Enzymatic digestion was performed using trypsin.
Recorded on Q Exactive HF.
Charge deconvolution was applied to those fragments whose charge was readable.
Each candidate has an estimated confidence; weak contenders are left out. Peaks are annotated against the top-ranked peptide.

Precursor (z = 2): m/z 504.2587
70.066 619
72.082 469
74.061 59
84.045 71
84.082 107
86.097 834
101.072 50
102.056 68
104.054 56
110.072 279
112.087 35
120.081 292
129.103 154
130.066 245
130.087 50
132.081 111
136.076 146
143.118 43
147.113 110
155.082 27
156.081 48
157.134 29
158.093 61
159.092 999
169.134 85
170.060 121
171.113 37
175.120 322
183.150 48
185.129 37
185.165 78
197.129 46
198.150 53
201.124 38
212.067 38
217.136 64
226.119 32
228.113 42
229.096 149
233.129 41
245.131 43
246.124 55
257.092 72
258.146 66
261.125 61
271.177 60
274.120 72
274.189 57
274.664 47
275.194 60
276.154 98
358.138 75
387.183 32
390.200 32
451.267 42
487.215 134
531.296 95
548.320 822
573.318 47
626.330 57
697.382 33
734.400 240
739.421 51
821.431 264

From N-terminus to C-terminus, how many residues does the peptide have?
Residue count: 7.

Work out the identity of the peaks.
175.120 is y(1); 451.267 is y(3); 548.320 is y(4); 274.664 is y(4) 2+; 734.400 is y(5); 821.431 is y(6); 274.120 is b(2); 158.093 is y(1)-NH3; 271.177 is y(2)-NH3; 531.296 is y(4)-NH3; 246.124 is a(2); 233.129 is internal PY-CO; 261.125 is internal PY; 70.066 is imm P; 86.097 is imm L/I; 112.087 is imm R-NH3; 136.076 is imm Y; 159.092 is imm W

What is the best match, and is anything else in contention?
WSWPYLR, 0.99

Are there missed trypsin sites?
None present.